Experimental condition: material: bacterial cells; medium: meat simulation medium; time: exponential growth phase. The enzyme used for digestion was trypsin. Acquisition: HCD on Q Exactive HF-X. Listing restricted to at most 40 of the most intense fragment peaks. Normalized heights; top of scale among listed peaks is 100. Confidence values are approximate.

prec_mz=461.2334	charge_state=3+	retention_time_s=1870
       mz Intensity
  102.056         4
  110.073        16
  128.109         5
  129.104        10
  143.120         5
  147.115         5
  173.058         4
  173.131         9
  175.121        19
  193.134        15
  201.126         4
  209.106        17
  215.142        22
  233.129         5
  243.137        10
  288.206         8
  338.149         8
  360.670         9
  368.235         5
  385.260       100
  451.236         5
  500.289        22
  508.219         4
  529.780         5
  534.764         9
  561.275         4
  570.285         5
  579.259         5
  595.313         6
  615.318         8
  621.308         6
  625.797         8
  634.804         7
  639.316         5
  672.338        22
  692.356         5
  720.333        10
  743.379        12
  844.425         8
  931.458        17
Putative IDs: {"LEAHSTAGDDPLR": "99%"}
Monoisotopic mass: 1380.6634 Da
Backbone bonds with an ion: 12 of 12
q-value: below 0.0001
Residues the ladder does not order: none
What each peak is:
y3+ 385.260
a2+ 215.142
y4+ 500.289
y6+ 672.338
y1+ 175.121
int. AH 209.106
y9+ 931.458
immonium H 110.073
y3++ 193.134
y7+ 743.379
b2+ 243.137
y10++ 534.764
int. EAH 338.149
y5+ 615.318
y8+ 844.425
y2+ 288.206
y12-H2O++ 625.797
y12++ 634.804
b6-H2O+ 621.308
y3-NH3+ 368.235
y11++ 570.285
b4+ 451.236
b6+ 639.316
int. GD 173.058
immonium E 102.056
y11-H2O++ 561.275